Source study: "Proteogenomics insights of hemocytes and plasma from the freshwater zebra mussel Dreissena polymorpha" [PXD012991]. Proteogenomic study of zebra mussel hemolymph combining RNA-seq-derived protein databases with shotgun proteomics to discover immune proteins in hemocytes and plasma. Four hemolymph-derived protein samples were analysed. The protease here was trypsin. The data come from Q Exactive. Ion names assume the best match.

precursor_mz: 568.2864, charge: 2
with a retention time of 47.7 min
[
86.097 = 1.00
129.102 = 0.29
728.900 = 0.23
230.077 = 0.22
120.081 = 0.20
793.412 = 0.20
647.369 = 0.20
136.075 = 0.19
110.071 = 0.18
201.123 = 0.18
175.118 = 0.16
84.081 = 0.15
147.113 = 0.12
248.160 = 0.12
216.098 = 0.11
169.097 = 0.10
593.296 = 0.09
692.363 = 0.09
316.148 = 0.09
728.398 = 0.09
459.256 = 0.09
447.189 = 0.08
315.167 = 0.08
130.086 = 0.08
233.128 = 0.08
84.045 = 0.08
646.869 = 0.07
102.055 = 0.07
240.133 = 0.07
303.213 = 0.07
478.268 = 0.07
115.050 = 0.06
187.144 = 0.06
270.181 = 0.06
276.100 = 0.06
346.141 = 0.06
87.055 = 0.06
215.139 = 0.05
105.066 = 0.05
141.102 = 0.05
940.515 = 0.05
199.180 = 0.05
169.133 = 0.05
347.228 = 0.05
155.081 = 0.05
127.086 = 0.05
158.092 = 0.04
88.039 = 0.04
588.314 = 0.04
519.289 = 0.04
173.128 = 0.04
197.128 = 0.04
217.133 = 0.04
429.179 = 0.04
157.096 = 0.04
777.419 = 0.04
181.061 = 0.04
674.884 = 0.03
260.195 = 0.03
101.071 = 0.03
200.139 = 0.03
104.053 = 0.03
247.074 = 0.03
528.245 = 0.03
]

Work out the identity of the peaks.
84.081 -> imm. K-NH3; 86.097 -> imm. L/I; 87.055 -> a2; 88.039 -> imm. D; 104.053 -> imm. M; 115.050 -> b2; 129.102 -> y1-H2O; 130.086 -> y1-NH3; 147.113 -> y1; 230.077 -> b3; 248.160 -> y2; 316.148 -> int. TVD; 346.141 -> int. VDM; 347.228 -> y3; 447.189 -> int. TVDM; 478.268 -> y4; 593.296 -> y5; 692.363 -> y6; 793.412 -> y7

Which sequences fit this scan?
* GGDITVDMVTK 99%

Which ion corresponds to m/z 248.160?
The ion y2 gives the peak at m/z 248.160; it corresponds to the last 2 residues (TK), charge 1+.

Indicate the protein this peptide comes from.
Uncharacterized protein (DPMN_139111, A0A9D4G540), residues 86 to 96.

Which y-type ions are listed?
y1, y2, y3, y4, y5, y6 and y7.

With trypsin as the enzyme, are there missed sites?
None present.